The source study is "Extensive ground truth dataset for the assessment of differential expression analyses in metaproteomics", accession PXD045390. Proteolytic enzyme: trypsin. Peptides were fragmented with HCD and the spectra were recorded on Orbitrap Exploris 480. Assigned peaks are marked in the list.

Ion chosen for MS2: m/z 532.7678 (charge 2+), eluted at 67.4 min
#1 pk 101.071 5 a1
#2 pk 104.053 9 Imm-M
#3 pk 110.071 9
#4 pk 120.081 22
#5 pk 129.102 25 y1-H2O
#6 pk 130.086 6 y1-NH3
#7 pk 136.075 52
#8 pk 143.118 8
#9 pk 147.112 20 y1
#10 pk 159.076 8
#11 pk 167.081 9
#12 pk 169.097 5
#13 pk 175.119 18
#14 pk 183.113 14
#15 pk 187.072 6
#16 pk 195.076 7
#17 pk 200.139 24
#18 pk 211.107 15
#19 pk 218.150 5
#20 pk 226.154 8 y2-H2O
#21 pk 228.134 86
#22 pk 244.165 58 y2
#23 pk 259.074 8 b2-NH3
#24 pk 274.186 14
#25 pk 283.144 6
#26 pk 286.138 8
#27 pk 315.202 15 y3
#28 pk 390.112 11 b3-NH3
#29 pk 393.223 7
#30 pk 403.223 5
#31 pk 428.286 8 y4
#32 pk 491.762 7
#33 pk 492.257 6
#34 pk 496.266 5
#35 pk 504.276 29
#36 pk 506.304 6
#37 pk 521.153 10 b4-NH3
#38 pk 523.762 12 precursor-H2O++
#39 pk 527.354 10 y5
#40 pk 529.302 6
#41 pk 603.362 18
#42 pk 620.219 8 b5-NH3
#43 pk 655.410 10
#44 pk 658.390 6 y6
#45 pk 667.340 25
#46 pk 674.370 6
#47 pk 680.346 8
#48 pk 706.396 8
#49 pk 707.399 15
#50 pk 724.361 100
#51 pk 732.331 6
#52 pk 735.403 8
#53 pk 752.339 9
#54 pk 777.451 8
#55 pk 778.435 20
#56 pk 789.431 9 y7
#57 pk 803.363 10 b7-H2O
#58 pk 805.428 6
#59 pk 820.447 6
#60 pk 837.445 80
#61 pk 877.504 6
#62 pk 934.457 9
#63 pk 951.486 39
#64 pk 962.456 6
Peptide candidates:
1. QM[Oxidation]MMVLAPK, probability 0.60
2. QMM[Oxidation]MVLAPK, probability 0.35
Likely also present: INLGYTEVR [z=2] - y1 at 175.119, b2 at 228.134, y2 at 274.186, y4 at 504.276, y5 at 667.340, y6 at 724.361, y7 at 837.445, y8 at 951.486